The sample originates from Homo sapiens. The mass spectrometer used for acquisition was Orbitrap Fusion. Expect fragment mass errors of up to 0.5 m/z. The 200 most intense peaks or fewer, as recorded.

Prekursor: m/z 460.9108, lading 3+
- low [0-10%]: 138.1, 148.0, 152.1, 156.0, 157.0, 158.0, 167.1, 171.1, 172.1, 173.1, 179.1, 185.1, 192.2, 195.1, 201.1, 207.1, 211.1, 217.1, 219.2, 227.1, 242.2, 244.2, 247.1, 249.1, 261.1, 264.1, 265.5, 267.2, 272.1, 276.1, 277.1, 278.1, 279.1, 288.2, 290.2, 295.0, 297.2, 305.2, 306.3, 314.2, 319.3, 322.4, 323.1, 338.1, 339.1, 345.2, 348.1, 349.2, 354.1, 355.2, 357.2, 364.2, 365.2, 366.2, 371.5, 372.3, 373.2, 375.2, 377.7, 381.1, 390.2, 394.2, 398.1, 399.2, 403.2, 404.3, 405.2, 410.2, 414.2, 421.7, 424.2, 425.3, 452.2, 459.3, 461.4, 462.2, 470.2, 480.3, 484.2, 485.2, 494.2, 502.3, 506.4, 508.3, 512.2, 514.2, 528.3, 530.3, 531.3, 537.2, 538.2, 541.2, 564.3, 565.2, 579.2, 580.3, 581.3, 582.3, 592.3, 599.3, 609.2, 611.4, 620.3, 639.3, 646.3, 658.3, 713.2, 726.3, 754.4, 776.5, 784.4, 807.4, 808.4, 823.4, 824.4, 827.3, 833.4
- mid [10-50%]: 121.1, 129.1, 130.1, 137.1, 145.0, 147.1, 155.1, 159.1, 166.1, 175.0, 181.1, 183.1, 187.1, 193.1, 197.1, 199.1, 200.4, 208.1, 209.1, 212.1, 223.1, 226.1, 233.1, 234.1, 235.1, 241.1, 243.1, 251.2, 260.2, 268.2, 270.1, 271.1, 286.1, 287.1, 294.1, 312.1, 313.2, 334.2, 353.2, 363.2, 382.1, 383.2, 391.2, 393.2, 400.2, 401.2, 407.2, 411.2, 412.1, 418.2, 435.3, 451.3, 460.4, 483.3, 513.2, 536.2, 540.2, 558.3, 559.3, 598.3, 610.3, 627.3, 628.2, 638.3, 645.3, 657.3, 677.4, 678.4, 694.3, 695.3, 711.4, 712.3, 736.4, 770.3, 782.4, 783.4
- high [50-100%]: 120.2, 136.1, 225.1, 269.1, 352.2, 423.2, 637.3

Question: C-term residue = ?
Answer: K = lysine.

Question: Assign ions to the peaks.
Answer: {"155.1": "y(1)", "286.1": "y(2)", "423.2": "y(3)", "536.2": "y(4)", "637.3": "y(5)", "736.4": "y(6)", "823.4": "y(7)", "225.1": "b(2)", "312.1": "b(3)", "411.2": "b(4)", "558.3": "b(5)", "645.3": "b(6)", "405.2": "y(3)-H2O", "207.1": "b(2)-H2O", "294.1": "b(3)-H2O", "540.2": "b(5)-H2O", "627.3": "b(6)-H2O", "197.1": "a(2)", "120.2": "immonium F", "412.1": "b(4) isotope", "424.2": "y(3) isotope", "537.2": "y(4) isotope", "628.2": "b(6)-H2O isotope", "638.3": "y(5) isotope", "646.3": "b(6) isotope", "824.4": "y(7) isotope"}

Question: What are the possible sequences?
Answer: SHSVFSVTIHMK[Label:13C(6)15N(2)] - very strong

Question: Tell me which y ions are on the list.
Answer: y1, y2, y3, y4, y5, y6 and y7.

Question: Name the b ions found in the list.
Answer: b2, b3, b4, b5 and b6.

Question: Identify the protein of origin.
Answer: Kinesin-like protein KIF11 (KIF11, P52732), residues 235 to 246.